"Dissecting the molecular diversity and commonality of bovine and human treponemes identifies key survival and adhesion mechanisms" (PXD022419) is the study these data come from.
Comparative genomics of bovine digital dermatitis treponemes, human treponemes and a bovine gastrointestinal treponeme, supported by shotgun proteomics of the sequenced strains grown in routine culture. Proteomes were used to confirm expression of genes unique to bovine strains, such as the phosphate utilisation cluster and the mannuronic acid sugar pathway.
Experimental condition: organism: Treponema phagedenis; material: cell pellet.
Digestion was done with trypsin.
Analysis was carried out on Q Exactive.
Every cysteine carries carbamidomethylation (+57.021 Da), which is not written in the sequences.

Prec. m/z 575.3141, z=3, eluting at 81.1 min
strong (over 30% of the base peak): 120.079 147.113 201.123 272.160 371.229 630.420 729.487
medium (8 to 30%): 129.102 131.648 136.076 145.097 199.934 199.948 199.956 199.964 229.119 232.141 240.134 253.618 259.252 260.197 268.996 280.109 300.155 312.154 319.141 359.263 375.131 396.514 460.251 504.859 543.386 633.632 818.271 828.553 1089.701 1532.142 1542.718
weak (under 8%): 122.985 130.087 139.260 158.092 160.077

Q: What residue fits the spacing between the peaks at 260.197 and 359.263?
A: The interval measures 99.066 and matches valine (V), residue mass 99.068.

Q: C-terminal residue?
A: K = lysine.

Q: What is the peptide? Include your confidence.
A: DLFGNYGEVVSAIVIK
Probability: 99%

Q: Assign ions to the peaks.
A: 201.123 [a2]; 630.420 [y6]; 729.487 [y7]; 120.079 [imm F]; 371.229 [int(VSAI)]; 272.160 [int(SAI)]; 147.113 [y1]; 136.076 [imm Y]; 828.553 [y8]; 543.386 [y5]; 319.141 [int(FGN)]; 229.119 [b2]; 260.197 [y2]; 129.102 [y1-H2O]; 359.263 [y3]; 130.087 [y1-NH3]

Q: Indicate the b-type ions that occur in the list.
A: b2.

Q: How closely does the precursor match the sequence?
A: The computed m/z is 575.3137; the error is therefore +0.7 ppm.

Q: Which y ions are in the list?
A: y1, y2, y3, y5, y6, y7 and y8.